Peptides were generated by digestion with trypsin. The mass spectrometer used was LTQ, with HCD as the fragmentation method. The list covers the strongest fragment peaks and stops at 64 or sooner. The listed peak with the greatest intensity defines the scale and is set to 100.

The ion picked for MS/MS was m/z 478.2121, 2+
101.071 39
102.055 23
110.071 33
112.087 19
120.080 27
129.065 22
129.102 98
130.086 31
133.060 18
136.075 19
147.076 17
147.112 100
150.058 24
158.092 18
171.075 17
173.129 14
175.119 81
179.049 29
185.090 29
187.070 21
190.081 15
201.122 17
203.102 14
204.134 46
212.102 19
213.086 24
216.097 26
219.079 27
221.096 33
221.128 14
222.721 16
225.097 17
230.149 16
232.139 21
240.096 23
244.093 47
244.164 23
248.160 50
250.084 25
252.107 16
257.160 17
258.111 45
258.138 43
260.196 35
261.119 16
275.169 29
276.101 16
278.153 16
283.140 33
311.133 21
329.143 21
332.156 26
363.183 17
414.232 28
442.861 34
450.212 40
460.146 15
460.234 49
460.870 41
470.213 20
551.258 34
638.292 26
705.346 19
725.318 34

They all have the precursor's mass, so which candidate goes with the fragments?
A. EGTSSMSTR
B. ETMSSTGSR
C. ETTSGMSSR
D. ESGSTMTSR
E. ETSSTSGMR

E. The number of matched b and y ions is 2 for A, 2 for B, 2 for C, 1 for D and 6 for E.

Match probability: 99%
Matched peaks:
- y1, 175.12
- y3, 363.18
- y4, 450.21
- y5, 551.26
- y6, 638.29
- y7, 725.32
- y1-NH3, 158.09
- y6-NH3²⁺, 311.13
- b2-H2O, 213.09
- a1, 102.06
- a2, 203.10
- immonium R-NH3, 112.09